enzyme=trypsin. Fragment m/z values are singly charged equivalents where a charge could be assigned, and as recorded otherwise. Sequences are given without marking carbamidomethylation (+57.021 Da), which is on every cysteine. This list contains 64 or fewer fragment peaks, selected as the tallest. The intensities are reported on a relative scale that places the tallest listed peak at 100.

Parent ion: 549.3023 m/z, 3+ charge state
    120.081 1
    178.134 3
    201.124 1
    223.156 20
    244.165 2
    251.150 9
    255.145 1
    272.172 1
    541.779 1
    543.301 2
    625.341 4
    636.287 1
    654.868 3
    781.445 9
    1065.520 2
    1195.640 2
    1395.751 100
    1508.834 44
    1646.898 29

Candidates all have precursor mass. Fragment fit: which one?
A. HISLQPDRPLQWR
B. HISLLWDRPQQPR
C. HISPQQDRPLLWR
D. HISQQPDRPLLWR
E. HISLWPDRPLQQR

B, i.e. HISLLWDRPQQPR.

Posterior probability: 0.99
Peak labels:
- IS internal, 201.12
- a2, 223.16
- b2, 251.15
- y2-17, 255.15
- y2, 272.17
- y8^2, 541.78
- prec-18^3, 543.30
- y5, 625.34
- y10^2, 654.87
- y6, 781.45
- y8-17, 1065.52
- y9, 1195.64
- y11, 1395.75
- y12, 1508.83